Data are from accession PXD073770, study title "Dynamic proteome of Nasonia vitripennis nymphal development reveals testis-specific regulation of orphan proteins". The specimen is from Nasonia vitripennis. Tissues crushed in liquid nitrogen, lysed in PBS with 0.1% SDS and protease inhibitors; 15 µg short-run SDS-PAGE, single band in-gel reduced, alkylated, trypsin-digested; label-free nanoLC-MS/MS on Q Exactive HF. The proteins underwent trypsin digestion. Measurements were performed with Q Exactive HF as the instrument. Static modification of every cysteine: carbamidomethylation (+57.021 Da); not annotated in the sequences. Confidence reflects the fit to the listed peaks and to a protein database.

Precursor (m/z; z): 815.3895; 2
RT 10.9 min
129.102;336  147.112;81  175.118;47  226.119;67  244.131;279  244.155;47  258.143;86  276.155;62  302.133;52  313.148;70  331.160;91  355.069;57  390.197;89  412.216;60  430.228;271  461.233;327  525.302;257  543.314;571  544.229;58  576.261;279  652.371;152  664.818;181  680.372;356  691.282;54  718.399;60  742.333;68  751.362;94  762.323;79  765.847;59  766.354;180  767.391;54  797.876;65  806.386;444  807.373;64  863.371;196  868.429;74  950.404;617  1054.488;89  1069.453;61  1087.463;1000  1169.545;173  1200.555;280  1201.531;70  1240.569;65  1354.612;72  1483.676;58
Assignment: VSDKIHSTADDANEK
How sure: 99%
Modified residues: none; Precursor mass error: +0.2 ppm; Share of listed intensity explained: 85%; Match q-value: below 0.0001; Observed mass: 1628.764 Da; Order taken from the database: S2-D3
Explained peaks:
- 129.102: y1-H2O
- 147.112: y1
- 258.143: y2-H2O
- 276.155: y2
- 302.133: b3
- 313.148: internal SDK-H2O
- 331.160: internal SDK
- 390.197: y3
- 412.216: b4-H2O
- 430.228: b4
- 461.233: y4
- 525.302: b5-H2O
- 543.314: b5
- 544.229: y10++
- 576.261: y5
- 652.371: a6
- 664.818: y12++
- 680.372: b6
- 691.282: y6
- 742.333: b14++
- 762.323: y7
- 765.847: y14++
- 767.391: b7
- 806.386: precursor-H2O++
- 863.371: y8
- 950.404: y9
- 1069.453: y10-H2O
- 1087.463: y10
- 1169.545: b11
- 1200.555: y11
- 1240.569: b12
- 1354.612: b13
- 1483.676: b14